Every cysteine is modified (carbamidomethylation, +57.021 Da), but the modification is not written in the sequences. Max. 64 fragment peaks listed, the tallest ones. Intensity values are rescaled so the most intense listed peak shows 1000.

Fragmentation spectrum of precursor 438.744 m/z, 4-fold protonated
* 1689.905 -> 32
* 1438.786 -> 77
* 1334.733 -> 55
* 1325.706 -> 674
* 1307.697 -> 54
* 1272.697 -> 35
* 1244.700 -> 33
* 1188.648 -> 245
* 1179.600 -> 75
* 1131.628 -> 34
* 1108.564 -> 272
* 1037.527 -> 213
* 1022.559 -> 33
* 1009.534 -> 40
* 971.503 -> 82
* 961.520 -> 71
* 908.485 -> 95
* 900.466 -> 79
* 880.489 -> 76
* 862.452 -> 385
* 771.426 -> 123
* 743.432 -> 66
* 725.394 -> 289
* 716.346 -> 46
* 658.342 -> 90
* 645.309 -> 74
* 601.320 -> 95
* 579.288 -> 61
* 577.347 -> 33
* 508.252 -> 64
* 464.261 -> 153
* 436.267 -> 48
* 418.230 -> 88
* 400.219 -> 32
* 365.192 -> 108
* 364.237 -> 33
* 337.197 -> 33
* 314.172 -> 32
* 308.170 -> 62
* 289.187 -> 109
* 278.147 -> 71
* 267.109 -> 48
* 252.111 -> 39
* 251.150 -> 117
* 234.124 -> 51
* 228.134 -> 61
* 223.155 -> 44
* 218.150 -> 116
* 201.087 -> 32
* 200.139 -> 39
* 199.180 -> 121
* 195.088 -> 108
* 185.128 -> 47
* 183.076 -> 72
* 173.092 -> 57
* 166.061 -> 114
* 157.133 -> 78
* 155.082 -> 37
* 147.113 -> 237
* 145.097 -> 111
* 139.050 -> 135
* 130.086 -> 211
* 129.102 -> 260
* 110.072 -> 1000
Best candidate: [Formyl]-TALIHGGLVHGLHEAAK
Reliability: probable
Chemical formula: C78H126N24O22
Fragment ions:
* 1689.905 -> 32 [?]
* 1438.786 -> 77 [y14]
* 1334.733 -> 55 [b13]
* 1325.706 -> 674 [y13]
* 1307.697 -> 54 [y13-H2O]
* 1272.697 -> 35 [?]
* 1244.700 -> 33 [?]
* 1188.648 -> 245 [y12]
* 1179.600 -> 75 [?]
* 1131.628 -> 34 [y11]
* 1108.564 -> 272 [?]
* 1037.527 -> 213 [?]
* 1022.559 -> 33 [?]
* 1009.534 -> 40 [?]
* 971.503 -> 82 [?]
* 961.520 -> 71 [y9]
* 908.485 -> 95 [?]
* 900.466 -> 79 [?]
* 880.489 -> 76 [?]
* 862.452 -> 385 [y8]
* 771.426 -> 123 [?]
* 743.432 -> 66 [?]
* 725.394 -> 289 [y7]
* 716.346 -> 46 [?]
* 658.342 -> 90 [?]
* 645.309 -> 74 [?]
* 601.320 -> 95 [?]
* 579.288 -> 61 [?]
* 577.347 -> 33 [?]
* 508.252 -> 64 [?]
* 464.261 -> 153 [?]
* 436.267 -> 48 [?]
* 418.230 -> 88 [y4]
* 400.219 -> 32 [y4-H2O]
* 365.192 -> 108 [internal IHGG]
* 364.237 -> 33 [internal LIH]
* 337.197 -> 33 [?]
* 314.172 -> 32 [b3]
* 308.170 -> 62 [internal IHG]
* 289.187 -> 109 [y3]
* 278.147 -> 71 [y5++]
* 267.109 -> 48 [internal HE]
* 252.111 -> 39 [internal HGG]
* 251.150 -> 117 [internal IH]
* 234.124 -> 51 [?]
* 228.134 -> 61 [internal GGL]
* 223.155 -> 44 [internal IH-CO]
* 218.150 -> 116 [y2]
* 201.087 -> 32 [b2]
* 200.139 -> 39 [y2-H2O]
* 199.180 -> 121 [?]
* 195.088 -> 108 [internal HG]
* 185.128 -> 47 [internal AL]
* 183.076 -> 72 [b2-H2O]
* 173.092 -> 57 [a2]
* 166.061 -> 114 [?]
* 157.133 -> 78 [internal AL-CO]
* 155.082 -> 37 [?]
* 147.113 -> 237 [y1]
* 145.097 -> 111 [y3++]
* 139.050 -> 135 [?]
* 130.086 -> 211 [y1-NH3]
* 129.102 -> 260 [y1-H2O]
* 110.072 -> 1000 [H immonium]

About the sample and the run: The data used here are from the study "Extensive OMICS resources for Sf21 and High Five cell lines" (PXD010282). Organisms in this study: Spodoptera frugiperda and Trichoplusia ni. Recorded for this sample: strain: Sf21; material: cells; extract: tryptic peptides, high pH reversed-phase prefractionated; method: MaxQuant Andromeda peak list, HCD FTMS. The peptides come from proteins digested with trypsin. Peaks come from MaxQuant's processed lists, in which most multiply charged fragments are given as 1+.